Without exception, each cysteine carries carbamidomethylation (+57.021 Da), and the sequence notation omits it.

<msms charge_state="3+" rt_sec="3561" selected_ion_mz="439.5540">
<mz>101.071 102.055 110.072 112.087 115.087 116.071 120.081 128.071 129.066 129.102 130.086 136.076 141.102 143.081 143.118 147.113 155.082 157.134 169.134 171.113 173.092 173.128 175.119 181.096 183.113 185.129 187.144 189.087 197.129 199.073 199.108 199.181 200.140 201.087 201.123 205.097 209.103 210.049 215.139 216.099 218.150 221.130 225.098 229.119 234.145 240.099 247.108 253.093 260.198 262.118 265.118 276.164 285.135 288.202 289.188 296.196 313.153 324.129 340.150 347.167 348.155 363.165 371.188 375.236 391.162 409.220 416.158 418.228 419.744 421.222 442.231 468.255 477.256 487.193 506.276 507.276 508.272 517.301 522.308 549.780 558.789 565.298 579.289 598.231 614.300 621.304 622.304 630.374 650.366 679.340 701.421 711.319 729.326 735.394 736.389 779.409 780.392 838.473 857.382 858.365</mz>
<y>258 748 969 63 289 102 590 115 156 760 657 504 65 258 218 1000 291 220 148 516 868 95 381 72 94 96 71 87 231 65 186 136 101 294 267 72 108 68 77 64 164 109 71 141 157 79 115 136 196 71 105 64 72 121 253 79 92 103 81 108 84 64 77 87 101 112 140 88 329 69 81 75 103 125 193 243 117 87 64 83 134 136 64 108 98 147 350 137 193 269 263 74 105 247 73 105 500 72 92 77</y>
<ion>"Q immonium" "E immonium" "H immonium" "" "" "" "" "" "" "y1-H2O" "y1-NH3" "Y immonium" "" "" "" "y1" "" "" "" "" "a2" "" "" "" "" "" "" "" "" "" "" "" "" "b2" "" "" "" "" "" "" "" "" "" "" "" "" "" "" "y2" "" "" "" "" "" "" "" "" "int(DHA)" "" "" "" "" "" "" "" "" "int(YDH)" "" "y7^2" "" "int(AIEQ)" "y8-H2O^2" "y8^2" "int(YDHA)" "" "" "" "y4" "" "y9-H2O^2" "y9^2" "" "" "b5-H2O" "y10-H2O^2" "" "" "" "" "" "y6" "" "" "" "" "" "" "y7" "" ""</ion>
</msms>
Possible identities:
  AEYDHAIEQIK | near certain, 99%
Mods: none; Elemental formula: C58H89N15O20; Monoisotopic mass: 1315.6408 Da; Share of listed intensity explained: 42%; Cleavages seen: 7 of 10; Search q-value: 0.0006; Observed mass: 1315.640 Da

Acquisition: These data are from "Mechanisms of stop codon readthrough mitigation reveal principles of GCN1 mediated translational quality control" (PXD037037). The study's record names Caenorhabditis elegans and Homo sapiens. The proteins had been digested by trypsin. Fragment spectra were generated by HCD and measured on Q Exactive HF.